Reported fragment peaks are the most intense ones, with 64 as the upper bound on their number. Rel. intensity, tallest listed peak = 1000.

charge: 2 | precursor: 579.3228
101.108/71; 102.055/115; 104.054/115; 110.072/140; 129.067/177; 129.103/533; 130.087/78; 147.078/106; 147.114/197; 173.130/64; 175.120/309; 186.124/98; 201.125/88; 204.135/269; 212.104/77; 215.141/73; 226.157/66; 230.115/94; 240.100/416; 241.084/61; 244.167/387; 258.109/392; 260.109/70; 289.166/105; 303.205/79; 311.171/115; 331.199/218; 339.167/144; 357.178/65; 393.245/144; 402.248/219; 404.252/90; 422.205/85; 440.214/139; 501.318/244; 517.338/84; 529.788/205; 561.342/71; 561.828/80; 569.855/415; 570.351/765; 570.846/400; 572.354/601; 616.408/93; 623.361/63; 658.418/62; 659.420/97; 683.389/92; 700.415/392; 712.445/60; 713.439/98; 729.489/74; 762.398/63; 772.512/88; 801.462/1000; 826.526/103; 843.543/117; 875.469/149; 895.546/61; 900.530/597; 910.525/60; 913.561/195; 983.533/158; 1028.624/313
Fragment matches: y1 +R at 175.12; y2 +N at 289.17; y3 +L at 402.25; y4 +V at 501.32; y5 +A at 572.35; y6 +Q at 700.42; y7 +T at 801.46; y8 +V at 900.53; b2 +EQ at 258.11; b3 +V at 357.18; y6-NH3 at 683.39; b2-H2O at 240.10; b2-NH3 at 241.08; b3-H2O at 339.17; b4-H2O at 440.21; a1 at 102.06; a2 at 230.12; int. VT-CO at 173.13; int. VT at 201.13
Best hit: EQVTQAVLNR
Certainty: 99%
Mods: none | Elemental formula: C48H84N16O17 | Precursor error: +9.5 ppm | Matched intensity: 42% | Bonds covered: 8 of 9 | Species: Acididesulfobacillus acetoxydans | Observed mass: 1156.631 Da
Likely also present: QGNKLVLTVGK, charge 2, m/z 578.86; its peaks: y1 at 147.11; y2 at 204.14; y3 at 303.21; y4 at 404.25; y5 at 517.34; y6 at 616.41; y7 at 729.49

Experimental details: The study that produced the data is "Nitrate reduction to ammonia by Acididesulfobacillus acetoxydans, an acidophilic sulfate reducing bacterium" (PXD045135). The biological material was derived from Acididesulfobacillus acetoxydans. The sample was digested using trypsin. Measured on Orbitrap Exploris 480 (HCD).